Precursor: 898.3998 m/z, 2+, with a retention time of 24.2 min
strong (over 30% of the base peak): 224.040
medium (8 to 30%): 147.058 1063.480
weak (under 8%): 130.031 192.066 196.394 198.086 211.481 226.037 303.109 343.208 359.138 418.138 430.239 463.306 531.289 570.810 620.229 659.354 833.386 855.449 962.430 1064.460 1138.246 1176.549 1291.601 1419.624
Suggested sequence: TTC(+71.04)QDITEC(+71.04)QTSPAR [near certain]
Mods: propionamide on C3 and propionamide on C9
Theoretical neutral mass: 1794.7876 Da
Intensity explained: 31%
Bond coverage: 9 of 14
Source protein: Fibulin-2 (Fbln2, P37889)
Residues: 1108-1122
Order taken from the database: T1-Q4, P13-R15
Identified fragments: 343.208 (y_3) | 359.138 (b_3-H2O) | 418.138 (internal-C(+71.04)QD) | 430.239 (y_4) | 531.289 (y_5) | 620.229 (b_5) | 659.354 (y_6) | 833.386 (y_7) | 962.430 (y_8) | 1063.480 (y_9) | 1176.549 (y_10) | 1291.601 (y_11)

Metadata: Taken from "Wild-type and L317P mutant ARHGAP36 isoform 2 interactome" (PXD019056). The origin of the sample is Mus musculus. Sample details: strain: NIH-3T3; material: fibroblast cells; treatment: retroviral transduction of ARHGAP36-LAP; time: 24 hours after transduction; medium: DMEM with 10% calf serum; extract: LAP tandem affinity purification (anti-GFP and S-protein beads), on-bead digest. Digest: trypsin.